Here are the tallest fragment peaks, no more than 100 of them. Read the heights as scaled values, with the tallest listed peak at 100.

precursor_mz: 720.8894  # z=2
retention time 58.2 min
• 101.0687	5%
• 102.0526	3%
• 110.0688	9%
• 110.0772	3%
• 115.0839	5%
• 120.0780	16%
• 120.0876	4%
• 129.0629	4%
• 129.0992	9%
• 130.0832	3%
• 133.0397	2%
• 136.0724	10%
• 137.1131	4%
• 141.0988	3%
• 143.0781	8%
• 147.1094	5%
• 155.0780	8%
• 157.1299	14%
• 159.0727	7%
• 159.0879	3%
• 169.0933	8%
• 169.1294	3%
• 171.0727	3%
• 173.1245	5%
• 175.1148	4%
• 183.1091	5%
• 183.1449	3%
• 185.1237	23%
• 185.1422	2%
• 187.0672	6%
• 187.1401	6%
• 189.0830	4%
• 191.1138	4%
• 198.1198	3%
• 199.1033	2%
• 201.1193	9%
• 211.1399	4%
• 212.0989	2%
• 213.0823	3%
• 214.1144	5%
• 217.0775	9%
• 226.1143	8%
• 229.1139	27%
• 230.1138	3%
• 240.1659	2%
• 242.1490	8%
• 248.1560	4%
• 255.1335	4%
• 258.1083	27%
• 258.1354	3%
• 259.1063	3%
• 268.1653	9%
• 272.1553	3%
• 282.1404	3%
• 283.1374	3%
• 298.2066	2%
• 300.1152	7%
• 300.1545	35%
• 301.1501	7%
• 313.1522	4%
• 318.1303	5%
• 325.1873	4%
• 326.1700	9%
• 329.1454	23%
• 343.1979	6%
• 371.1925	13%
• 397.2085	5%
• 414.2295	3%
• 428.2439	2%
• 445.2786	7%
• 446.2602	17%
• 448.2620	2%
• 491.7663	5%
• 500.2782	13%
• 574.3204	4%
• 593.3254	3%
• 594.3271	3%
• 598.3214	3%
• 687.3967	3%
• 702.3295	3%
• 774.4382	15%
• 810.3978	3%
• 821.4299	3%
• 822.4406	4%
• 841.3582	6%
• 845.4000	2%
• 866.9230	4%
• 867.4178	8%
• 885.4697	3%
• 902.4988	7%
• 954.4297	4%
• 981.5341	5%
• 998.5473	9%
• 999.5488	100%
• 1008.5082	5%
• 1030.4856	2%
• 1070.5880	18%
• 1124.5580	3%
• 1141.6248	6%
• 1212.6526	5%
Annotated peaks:
| m/z | ion |
|---|---|
| 120.0780 | imm. F |
| 185.1237 | y1+ |
| 229.1139 | b2+ |
| 258.1083 | internal DAA |
| 272.1553 | a3+ |
| 282.1404 | b3-H2O+ |
| 298.2066 | y2+ |
| 300.1545 | b3+ |
| 313.1522 | internal PQS |
| 329.1454 | internal DAAA |
| 343.1979 | a4+ |
| 371.1925 | b4+ |
| 445.2786 | y3+ |
| 491.7663 | y8-NH3++ |
| 500.2782 | y8++ |
| 574.3204 | y4+ |
| 598.3214 | y11-NH3++ |
| 687.3967 | y5+ |
| 774.4382 | y6+ |
| 885.4697 | y7-NH3+ |
| 902.4988 | y7+ |
| 981.5341 | y8-H2O+ |
| 999.5488 | y8+ |
| 1070.5880 | y9+ |
| 1141.6248 | y10+ |
| 1212.6526 | y11+ |
Likeliest peptide: LDAAAPQSLEFLR(+10)
Estimated probability: 0.99
Close rivals: n/a
Modified residues: a heavy SILAC label on R13 | Molecular formula: C58[13C]6H103N13[15N]4O20 | Explained intensity: 51% | Bonds covered: 11 of 12 | Protein's organism: Homo sapiens | Observed mass: 1439.764 Da

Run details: The sample analysed here came from Homo sapiens. The protease used was trypsin. Mass spectrometer Q Exactive, fragmentation HCD.